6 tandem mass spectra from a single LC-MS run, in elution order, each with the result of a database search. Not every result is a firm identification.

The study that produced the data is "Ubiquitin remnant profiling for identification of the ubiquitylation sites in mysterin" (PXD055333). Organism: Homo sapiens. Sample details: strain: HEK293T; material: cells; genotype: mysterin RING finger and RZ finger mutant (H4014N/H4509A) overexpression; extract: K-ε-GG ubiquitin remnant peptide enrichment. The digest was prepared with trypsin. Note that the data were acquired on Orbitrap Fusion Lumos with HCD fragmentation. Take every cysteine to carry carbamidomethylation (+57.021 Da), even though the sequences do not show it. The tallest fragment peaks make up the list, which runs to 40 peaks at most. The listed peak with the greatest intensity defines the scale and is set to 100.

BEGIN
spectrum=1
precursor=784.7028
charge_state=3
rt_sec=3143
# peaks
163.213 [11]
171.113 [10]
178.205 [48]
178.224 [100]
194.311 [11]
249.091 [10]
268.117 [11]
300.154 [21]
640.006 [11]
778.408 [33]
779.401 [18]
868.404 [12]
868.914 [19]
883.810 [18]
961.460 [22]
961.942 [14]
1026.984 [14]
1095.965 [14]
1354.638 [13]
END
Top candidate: LGEMWNNTAADDKQPYEK[GG]K [0.85]; else LGEMWNNTAADDKQPYEKK[GG] [0.05]
Backbone bonds with an ion: 5 of 18
From protein: High mobility group protein B1 (HMGB1, P09429)
Labelled peaks (first sequence):
y5 778.408
y15 2+ 961.460
b3 300.154
y16 2+ 1026.984
y14 2+ 868.404
b2 171.113

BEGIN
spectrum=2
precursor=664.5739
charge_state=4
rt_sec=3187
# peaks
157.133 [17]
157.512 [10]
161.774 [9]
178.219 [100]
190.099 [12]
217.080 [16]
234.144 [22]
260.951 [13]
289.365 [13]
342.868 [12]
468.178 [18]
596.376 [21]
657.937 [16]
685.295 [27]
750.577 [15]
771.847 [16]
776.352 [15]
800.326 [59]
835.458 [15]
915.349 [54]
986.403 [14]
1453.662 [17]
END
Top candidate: ALKPSVK[GG]VYAAEPSNADDCYQSK [0.80]; else ALK[GG]PSVKVYAAEPSNADDCYQSK [0.05]
From protein: Serine racemase (SRR, Q9GZT4)
Labelled peaks (first sequence):
y6 800.326
y7 915.349
y5 685.295
y2 234.144
b6 596.376
a2 157.133
b15 2+ 835.458

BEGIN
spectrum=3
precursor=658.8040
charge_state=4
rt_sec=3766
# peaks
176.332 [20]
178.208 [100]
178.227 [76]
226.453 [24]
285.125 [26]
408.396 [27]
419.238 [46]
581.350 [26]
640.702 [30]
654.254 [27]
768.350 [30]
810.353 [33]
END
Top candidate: K[GG]CPFYAAEQDKGALEGSSCPFR [0.35]; else KCPFYAAEQDK[GG]GALEGSSCPFR [0.25]
Labelled peaks (first sequence):
y3 419.238
b5 810.353

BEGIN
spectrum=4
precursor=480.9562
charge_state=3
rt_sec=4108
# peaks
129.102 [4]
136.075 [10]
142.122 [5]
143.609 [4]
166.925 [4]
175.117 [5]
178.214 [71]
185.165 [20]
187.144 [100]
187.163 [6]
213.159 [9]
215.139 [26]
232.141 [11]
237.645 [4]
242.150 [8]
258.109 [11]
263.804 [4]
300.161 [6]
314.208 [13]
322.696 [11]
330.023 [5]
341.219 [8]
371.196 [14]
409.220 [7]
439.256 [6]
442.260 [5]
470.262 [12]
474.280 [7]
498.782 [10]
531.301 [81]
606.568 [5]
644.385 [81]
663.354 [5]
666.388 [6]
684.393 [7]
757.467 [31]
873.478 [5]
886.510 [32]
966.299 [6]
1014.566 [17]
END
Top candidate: TIVLQEIIGK[GG]GR [0.99]
Backbone bonds with an ion: 10 of 11
From protein: Activin receptor type-1B (ACVR1B, P36896)
Labelled peaks:
a2 187.144
y5 644.385
y4 531.301
y7 886.510
y6 757.467
b2 215.139
internal IV-CO 185.165
y8 1014.566
internal LQE 371.196
b3 314.208
internal VLQE 470.262
internal QE 258.109
y2 232.141
y5 2+ 322.696
y8-H2O 2+ 498.782
internal IV 213.159
internal VLQ 341.219
internal LQ 242.150
y3 474.280
b6 684.393
b6-H2O 666.388
y1 175.117
y3 2+ 237.645

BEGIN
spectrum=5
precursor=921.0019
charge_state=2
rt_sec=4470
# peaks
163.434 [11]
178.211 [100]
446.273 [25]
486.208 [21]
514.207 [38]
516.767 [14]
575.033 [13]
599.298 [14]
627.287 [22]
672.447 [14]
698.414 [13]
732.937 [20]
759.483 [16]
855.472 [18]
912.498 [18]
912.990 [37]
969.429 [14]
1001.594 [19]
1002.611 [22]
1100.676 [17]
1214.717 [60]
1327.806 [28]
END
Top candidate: DFNHINVELSLLGK[GG]K [0.95]; else DFNHINVELSLLGKK[GG] [0.05]
Backbone bonds with an ion: 9 of 14
From protein: Large ribosomal subunit protein uL6 (RPL9, P32969)
Labelled peaks (first sequence):
y10 1214.717
b4 514.207
y11 1327.806
y3 446.273
b5 627.287
a4 486.208
y12 2+ 732.937
y8 1001.594
p-NH3 2+ 912.498
y9 1100.676
y6 759.483
b8 969.429
a5 599.298
y5 672.447

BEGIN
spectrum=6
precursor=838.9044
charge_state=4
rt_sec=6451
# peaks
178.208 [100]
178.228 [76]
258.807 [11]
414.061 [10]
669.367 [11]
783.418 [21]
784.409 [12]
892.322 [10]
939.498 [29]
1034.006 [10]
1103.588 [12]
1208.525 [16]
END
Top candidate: ARDEAEMEYLK[GG]IAQDLEMYGVNYFAIR [0.60]
Labelled peaks:
y8 939.498
y6 783.418
b10 1208.525
y5 669.367